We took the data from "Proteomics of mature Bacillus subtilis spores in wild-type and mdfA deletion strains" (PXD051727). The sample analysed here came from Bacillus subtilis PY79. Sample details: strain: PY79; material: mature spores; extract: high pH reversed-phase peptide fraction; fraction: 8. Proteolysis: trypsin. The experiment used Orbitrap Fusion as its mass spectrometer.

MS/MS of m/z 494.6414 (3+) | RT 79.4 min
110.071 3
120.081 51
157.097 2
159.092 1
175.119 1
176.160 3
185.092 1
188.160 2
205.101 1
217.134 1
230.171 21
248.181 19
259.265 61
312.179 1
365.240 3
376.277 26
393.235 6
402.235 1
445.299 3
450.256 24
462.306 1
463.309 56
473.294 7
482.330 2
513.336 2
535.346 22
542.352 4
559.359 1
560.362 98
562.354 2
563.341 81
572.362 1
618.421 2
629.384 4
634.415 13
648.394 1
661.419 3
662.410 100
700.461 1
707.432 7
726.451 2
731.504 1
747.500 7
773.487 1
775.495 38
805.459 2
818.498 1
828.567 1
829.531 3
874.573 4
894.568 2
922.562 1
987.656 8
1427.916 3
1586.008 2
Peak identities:
b4: 662.410
y3: 560.362
b3: 563.341
y2: 463.309
immonium F: 120.081
b5: 775.495
y1: 376.277
b2: 450.256
a3: 535.346
cleaved tag: 230.171
a4: 634.415
a5: 747.500
y4: 707.432
b1: 393.235
y3-H2O: 542.352
y2-H2O: 445.299
a1: 365.240
int. PS-CO: 157.097
a6: 894.568
int. PS: 185.092
b6: 922.562
Peptide: [TMT6plex]-YGIVLFPSK[TMT6plex] [0.99]
Chemical formula: C67[13C]8H118N12[15N]2O16
Calculated monoisotopic mass: 1480.9059 Da
Error: -2.4 ppm
Share of listed intensity explained: 79%
Bond coverage: 8 of 8
Protein match: Putative phosphoesterase YjcG (yjcG, O31629)
Protein positions: 3-11
Protein's organism: Bacillus subtilis
Precursor neutral mass: 1480.902 Da